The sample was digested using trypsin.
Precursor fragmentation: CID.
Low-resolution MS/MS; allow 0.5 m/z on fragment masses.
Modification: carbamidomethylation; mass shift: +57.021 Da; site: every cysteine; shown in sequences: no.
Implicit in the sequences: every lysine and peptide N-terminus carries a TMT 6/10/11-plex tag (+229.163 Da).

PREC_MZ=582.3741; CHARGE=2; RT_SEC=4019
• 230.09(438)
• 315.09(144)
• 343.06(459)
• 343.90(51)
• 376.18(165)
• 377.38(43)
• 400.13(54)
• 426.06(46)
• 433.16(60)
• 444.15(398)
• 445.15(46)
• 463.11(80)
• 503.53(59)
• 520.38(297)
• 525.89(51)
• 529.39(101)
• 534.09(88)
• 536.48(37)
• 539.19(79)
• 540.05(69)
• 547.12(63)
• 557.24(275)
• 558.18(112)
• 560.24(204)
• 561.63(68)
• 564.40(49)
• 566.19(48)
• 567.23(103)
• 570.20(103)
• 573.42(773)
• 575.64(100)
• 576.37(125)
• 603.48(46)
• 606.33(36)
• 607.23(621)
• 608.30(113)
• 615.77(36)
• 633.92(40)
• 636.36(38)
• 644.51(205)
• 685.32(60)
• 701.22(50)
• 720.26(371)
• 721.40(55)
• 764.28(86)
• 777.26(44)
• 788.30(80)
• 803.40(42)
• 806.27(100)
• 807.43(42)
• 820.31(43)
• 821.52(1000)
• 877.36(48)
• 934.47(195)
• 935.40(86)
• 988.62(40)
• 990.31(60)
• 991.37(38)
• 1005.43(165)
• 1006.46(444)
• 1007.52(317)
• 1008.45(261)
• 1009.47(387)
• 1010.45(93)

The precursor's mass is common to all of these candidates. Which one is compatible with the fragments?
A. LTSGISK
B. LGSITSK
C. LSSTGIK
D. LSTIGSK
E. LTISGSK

E, which is LTISGSK. Series b and y, matched ions: 9 for A, 9 for B, 4 for C, 8 for D and 12 for E.

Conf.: confident
Assignments:
- y1, 376.18
- y2, 463.11
- y3, 520.38
- y4, 607.23
- y5, 720.26
- y6, 821.52
- b1, 343.06
- b2, 444.15
- b3, 557.24
- b4, 644.51
- b5, 701.22
- b6, 788.30
- y6-H2O, 803.40
- b2-H2O, 426.06
- b3-H2O, 539.19
- a1, 315.09
- a3, 529.39
- p-H2O²⁺, 573.42
- b3 iso1, 558.18
- y4 iso1, 608.30
- y5 iso1, 721.40